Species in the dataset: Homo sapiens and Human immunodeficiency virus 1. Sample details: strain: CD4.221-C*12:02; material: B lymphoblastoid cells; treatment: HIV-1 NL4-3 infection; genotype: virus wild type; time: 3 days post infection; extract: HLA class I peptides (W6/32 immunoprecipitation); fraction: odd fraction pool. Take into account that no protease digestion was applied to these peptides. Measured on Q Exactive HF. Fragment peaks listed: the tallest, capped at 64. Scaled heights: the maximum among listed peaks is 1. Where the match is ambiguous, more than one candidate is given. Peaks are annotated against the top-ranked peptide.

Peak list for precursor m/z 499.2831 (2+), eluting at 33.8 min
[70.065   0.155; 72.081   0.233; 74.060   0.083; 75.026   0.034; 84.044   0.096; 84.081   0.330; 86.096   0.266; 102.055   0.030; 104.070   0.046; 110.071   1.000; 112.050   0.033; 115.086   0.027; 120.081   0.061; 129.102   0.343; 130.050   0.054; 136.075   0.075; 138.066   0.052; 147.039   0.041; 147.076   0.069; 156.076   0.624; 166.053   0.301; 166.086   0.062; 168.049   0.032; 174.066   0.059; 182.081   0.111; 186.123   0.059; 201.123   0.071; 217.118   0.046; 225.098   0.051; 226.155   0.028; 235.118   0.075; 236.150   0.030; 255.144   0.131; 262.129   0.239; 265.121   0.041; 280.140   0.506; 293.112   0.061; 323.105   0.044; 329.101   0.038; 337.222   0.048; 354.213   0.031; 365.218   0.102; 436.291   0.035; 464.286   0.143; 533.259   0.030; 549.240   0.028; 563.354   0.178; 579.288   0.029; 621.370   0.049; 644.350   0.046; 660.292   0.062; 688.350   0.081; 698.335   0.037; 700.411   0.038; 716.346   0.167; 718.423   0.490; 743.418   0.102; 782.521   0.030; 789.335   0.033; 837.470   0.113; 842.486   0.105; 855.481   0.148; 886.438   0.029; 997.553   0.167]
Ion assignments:
156.08	y1
255.14	y2
354.21	y3
621.37	y6
718.42	y7
855.48	y8
280.14	b3
644.35	b7
743.42	b8
842.49	b9
138.07	y1-H2O
262.13	b3-H2O
115.09	a2
997.55	precursor
235.12	int(HP)
365.22	int(PGPI)
464.29	int(PGPIV)
563.35	int(PGPIVV)
70.07	Imm-P
72.08	Imm-V
86.10	Imm-L/I
110.07	Imm-H
Peptide: AAHPGPIVVH
Confidence: 99%
Alternatives: none
Modifications: none
Calculated mass: 996.5505 Da
Error: +1.1 ppm
Share of listed intensity explained: 61%
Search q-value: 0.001
Protein match: Tyrosine-protein phosphatase non-receptor type 7 (PTPN7, P35236)
Measured neutral mass: 996.552 Da
Order not shown by the fragments: G5-I7